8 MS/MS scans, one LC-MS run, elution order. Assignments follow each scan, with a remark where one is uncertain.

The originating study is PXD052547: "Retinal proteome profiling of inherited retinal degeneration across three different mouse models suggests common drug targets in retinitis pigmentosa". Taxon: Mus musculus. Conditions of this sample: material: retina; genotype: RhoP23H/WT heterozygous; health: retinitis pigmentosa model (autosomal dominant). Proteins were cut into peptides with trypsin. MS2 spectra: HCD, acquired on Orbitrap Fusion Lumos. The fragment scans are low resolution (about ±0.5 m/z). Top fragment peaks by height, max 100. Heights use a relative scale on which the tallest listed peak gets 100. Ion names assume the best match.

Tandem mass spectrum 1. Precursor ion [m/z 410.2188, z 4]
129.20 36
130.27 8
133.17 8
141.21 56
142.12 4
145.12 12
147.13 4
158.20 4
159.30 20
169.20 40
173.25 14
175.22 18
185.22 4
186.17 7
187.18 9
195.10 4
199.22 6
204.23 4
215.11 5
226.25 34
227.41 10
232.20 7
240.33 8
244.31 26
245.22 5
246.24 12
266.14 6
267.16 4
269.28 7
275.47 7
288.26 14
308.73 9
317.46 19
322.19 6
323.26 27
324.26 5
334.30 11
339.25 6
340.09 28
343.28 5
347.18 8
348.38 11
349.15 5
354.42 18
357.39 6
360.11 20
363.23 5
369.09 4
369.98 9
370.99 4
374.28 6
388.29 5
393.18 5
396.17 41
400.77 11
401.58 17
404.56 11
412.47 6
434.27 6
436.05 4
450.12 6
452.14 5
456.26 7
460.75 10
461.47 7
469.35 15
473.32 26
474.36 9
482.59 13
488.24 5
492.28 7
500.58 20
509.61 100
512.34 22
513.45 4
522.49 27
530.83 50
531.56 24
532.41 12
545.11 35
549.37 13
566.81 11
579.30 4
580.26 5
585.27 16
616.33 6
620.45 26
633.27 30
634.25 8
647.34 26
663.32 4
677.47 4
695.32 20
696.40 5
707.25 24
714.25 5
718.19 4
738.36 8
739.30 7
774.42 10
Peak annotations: y(1) 147.13, y(2) 246.24, y(6) 620.45, y(8)(2+) 396.17, b(2) 159.30, b(3) 288.26, b(6) 633.27, b(10)(2+) 509.61, y(1)-H2O 129.20, y(5)-H2O 473.32, b(2)-H2O 141.21, y(5)-H2O iso1 474.36, b(6) iso1 634.25
Peptide: ASEMITTLAVESASVK picked at isotope +1 (secure, 99%)
Calculated mass: 1635.8389 Da; Protein match: A-kinase anchor protein 12 (Akap12, Q9WTQ5)

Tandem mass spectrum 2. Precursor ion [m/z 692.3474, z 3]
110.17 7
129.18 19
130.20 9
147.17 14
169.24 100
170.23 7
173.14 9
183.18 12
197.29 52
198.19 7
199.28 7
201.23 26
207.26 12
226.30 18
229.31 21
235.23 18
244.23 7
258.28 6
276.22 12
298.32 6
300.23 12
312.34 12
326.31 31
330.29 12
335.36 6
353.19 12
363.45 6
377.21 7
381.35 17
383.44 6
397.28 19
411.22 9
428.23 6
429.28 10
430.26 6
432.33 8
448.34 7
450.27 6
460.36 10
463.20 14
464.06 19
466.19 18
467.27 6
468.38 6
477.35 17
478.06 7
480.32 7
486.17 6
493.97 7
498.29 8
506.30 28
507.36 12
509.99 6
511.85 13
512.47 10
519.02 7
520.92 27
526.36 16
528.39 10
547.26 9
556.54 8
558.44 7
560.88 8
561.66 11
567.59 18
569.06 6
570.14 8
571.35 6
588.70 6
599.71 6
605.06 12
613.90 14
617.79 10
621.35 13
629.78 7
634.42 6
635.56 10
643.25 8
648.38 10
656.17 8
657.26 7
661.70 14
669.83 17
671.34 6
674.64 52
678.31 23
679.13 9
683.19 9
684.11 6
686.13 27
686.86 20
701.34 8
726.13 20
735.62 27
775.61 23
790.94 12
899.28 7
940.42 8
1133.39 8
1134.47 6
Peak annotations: y(1) 147.17, y(2) 276.22, y(6) 674.64, y(9)(2+) 519.02, y(10)(2+) 567.59, y(12)(2+) 661.70, y(13)(2+) 726.13, y(14)(2+) 775.61, b(2) 197.29, b(3) 326.31, b(4) 397.28, b(5) 526.36, y(1)-H2O 129.18, y(2)-H2O 258.28, y(10)-H2O(2+) 558.44, a(2) 169.24, a(3) 298.32, imm H 110.17
Peptide: PVEAEVESTPHPQPLSTEK (secure, 99%)
Calculated mass: 2074.0219 Da; Protein match: Band 4.1-like protein 3 (Epb41l3, Q9WV92)

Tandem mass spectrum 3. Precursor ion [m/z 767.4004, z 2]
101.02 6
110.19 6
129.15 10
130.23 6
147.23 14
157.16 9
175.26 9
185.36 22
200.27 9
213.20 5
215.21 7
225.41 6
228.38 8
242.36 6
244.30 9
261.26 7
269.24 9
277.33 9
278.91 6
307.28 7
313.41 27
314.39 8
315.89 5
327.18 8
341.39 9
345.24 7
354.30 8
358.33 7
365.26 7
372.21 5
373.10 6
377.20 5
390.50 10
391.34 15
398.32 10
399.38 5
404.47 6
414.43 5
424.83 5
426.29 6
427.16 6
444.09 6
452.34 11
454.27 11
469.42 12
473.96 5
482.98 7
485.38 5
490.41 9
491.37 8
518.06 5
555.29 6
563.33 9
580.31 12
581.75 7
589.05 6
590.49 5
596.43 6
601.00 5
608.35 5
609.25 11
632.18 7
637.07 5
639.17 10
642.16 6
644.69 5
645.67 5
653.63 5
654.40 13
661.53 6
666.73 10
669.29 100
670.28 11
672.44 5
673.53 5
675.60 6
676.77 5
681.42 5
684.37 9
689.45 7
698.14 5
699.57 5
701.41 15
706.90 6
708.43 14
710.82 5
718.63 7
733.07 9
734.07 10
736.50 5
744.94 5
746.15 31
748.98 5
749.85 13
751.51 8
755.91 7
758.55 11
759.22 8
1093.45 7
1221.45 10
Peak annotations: y(1) 147.23, y(3) 365.26, y(4) 452.34, y(5) 580.31, y(6) 751.51, y(8)(2+) 490.41, b(2) 185.36, b(3) 313.41, b(4) 426.29, b(6) 684.37, y(1)-H2O 129.15, y(2)-NH3 261.26, y(5)-NH3 563.33, a(2) 157.16, a(4) 398.32, precursor-H2O(2+) 758.55
Peptide: IAQLEEVK(+43.01)QSSMK (probable, 85%)
Calculated mass: 1532.7868 Da; Protein match: ATP synthase peripheral stalk subunit b, mitochondrial (Atp5pb, Q9CQQ7)

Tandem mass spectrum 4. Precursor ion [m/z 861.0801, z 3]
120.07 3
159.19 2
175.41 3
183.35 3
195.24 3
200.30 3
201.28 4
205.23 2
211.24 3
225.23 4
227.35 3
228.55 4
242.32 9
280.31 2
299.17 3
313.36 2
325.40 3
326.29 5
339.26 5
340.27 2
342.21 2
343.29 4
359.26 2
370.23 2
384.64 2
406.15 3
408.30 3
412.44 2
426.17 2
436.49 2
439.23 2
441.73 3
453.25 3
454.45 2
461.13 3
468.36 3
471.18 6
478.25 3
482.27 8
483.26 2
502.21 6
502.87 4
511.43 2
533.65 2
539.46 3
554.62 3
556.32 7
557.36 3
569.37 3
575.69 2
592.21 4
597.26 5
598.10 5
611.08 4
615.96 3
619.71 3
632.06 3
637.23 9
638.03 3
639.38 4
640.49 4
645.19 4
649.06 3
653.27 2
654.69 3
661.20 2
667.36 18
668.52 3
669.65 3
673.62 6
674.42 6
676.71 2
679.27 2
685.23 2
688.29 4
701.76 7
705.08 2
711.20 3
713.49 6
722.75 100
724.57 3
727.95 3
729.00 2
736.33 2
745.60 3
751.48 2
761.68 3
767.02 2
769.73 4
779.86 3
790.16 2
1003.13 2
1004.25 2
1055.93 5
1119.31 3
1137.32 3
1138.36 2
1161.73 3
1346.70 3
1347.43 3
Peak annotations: y(3) 482.27, y(4) 597.26, y(11) 1346.70, y(12)(2+) 722.75, b(2) 242.32, b(3) 343.29, b(4)-H2O 453.25, imm F 120.07, y(3) iso1 483.26
Peptide: LQTQPPSLSGQPPMYSGTLDC(+57.02)FR picked at isotope +1 (outside chance, 20%); or LQTQPPSLSGQ(+0.98)PPMYSGTLDC(+57.02)FR (outside chance, 15%)

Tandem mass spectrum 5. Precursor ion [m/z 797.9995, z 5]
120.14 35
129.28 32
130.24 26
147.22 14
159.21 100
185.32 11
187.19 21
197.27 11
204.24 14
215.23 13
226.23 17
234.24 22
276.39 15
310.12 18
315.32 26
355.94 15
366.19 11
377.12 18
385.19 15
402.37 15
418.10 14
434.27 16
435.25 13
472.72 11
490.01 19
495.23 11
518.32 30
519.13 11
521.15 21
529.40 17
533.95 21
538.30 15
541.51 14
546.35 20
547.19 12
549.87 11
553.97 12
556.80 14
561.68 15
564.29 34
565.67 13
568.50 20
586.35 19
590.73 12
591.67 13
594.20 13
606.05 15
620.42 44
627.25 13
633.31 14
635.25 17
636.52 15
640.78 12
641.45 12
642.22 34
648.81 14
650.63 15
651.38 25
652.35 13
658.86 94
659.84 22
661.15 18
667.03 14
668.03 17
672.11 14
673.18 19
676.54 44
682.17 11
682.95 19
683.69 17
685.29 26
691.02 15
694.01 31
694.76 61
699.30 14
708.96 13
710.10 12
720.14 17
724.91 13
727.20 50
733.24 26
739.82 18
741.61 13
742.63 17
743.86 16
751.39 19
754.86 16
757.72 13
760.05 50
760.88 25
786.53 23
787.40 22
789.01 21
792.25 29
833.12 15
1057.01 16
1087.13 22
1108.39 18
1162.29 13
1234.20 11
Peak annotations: y(1) 147.22, y(2) 234.24, y(4) 434.27, y(6) 620.42, y(13)(2+) 694.76, y(14)(2+) 760.05, b(5) 564.29, b(12)(2+) 658.86, b(15)(2+) 786.53, b(20)(2+) 1087.13, y(1)-H2O 129.28, b(5)-H2O or b(10)(2+) 546.35, b(22)(2+) or y(22)-H2O(2+) 1234.20, imm F 120.14, imm W 159.21
Peptide: KVQHAPPEM(+15.99)GPQPSAEASWQFFMSDKPLNLSVSLSK picked at isotope +1 (favoured, 75%); or KVQHAPPEM(+15.99)GPQPSAEASWQFFMSDKPLN(+0.98)LSVSLSK (outside chance, 10%)
Protein match: S-arrestin (Sag, P20443)

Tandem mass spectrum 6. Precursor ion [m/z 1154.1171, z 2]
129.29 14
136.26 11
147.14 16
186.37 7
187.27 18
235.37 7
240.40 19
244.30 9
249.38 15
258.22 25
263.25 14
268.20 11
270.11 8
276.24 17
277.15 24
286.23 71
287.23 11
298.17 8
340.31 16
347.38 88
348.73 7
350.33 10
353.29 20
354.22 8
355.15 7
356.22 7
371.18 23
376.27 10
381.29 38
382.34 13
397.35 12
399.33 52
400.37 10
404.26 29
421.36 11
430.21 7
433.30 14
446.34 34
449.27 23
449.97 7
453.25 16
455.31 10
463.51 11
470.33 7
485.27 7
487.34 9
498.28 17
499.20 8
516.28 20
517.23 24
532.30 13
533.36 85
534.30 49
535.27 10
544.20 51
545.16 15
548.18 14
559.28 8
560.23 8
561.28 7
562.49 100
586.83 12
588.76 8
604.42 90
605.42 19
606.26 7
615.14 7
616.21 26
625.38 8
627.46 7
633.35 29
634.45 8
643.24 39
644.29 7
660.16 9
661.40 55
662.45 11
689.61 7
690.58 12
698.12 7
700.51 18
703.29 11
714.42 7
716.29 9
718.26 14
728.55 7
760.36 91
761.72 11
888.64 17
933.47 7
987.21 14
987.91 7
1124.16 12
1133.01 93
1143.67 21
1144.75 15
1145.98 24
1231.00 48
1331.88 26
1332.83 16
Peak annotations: y(1) 147.14, y(2) 276.24, y(3) 347.38, y(4) 446.34, y(5) 533.36, y(6) 604.42, y(8) 760.36, y(9) 888.64, y(11)(2+) 544.20, y(12) 1143.67, y(13) 1231.00, y(13)(2+) 616.21, y(14) 1331.88, b(2) 187.27, b(3) 286.23, b(4) 399.33, b(5) 562.49, b(6) 661.40, b(3)-H2O 268.20, b(4)-H2O 381.29, b(7)-H2O 700.51, a(6) 633.35, a(3) or y(2)-H2O 258.22, imm Y 136.26, b(4)-H2O iso1 382.34, b(4) iso1 400.37, y(6) iso1 605.42, b(6) iso1 662.45, y(12) iso1 1144.75, y(14) iso1 1332.83
Peptide: EGVLYVGSK(+43.01)TSGVVQGVASVAEK (probable, 90%)
Calculated mass: 2306.2118 Da; Protein match: Beta-synuclein (Sncb, Q91ZZ3)

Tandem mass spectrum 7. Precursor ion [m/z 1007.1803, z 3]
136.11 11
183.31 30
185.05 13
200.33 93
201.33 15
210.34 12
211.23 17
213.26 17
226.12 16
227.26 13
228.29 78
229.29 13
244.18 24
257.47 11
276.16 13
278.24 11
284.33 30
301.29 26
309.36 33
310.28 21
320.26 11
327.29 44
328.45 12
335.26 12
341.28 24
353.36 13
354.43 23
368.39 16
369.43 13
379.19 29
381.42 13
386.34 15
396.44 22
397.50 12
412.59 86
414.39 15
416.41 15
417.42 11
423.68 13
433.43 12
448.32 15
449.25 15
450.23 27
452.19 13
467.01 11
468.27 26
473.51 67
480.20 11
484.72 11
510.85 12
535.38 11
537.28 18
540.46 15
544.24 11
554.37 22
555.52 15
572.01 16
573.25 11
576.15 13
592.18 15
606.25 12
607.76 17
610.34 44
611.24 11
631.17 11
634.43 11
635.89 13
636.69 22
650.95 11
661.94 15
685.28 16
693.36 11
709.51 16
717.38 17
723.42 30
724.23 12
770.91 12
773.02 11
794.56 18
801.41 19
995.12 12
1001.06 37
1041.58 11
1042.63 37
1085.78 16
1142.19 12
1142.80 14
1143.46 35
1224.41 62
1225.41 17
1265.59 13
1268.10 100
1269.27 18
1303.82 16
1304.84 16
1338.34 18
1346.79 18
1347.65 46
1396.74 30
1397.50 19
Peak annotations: y(3) 416.41, y(4) 473.51, y(5) 610.34, y(6) 723.42, y(7) 794.56, y(14)(2+) 770.91, y(19)(2+) 1042.63, y(21)(2+) 1143.46, y(22)(2+) 1224.41, y(23)(2+) 1268.10, y(24)(2+) 1303.82, y(25)(2+) 1347.65, y(26)(2+) 1396.74, b(2) 228.29, b(3) 327.29, b(4) 414.39, b(2)-NH3 211.23, b(3)-H2O 309.36, b(6)-H2O 554.37, b(7)-H2O 717.38, a(2) 200.33, imm Y 136.11, y(5) iso1 611.24, y(6) iso1 724.23
Peptide: QVVSASYNSPIGLYSTSN(+0.98)IQDALHGQLR (uncertain, 55%); or QVVSASYNSPIGLYSTSNIQ(+0.98)DALHGQLR (uncertain, 40%)
Protein match: PDZ and LIM domain protein 3 (Pdlim3, O70209)

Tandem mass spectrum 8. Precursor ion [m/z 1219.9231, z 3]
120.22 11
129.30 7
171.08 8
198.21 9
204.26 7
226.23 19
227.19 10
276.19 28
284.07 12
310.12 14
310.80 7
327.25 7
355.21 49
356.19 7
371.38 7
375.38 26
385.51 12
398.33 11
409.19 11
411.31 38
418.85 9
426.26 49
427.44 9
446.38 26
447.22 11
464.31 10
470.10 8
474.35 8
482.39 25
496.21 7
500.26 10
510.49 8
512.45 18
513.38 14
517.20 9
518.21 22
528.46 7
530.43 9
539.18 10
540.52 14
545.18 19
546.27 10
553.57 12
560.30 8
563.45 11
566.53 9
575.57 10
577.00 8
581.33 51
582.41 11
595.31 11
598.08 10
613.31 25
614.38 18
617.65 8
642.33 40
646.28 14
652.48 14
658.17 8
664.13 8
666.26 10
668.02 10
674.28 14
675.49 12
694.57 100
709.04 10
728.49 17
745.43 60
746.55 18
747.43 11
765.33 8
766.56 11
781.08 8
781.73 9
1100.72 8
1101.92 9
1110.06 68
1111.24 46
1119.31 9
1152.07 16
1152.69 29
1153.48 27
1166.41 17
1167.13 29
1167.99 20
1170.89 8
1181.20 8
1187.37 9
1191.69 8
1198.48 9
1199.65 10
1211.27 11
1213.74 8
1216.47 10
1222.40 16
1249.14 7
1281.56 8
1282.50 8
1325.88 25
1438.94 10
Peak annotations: y(2) 310.12, y(3) 411.31, y(4) 512.45, y(5) 613.31, y(6) 728.49, y(10) 1152.69, y(10)(2+) 577.00, y(11) 1281.56, y(20)(2+) 1110.06, y(22)(2+) 1216.47, b(2) 276.19, b(3) 375.38, b(4) 446.38, b(6) 674.28, b(7) 745.43, b(13) 1325.88, b(14) 1438.94, y(1)-H2O 129.30, precursor-H2O(3+) 1213.74, imm F 120.22, b(7) iso1 746.55, y(11) iso1 1282.50
Peptide: FQVAVEAPPTDAVLPQEAPADTQEPEPTDTTTYK picked at isotope +1 (probable, 85%)
Calculated mass: 3655.7417 Da; Protein match: NADH dehydrogenase (Ubiquinone) flavoprotein 3 (Ndufv3, Q91WP8)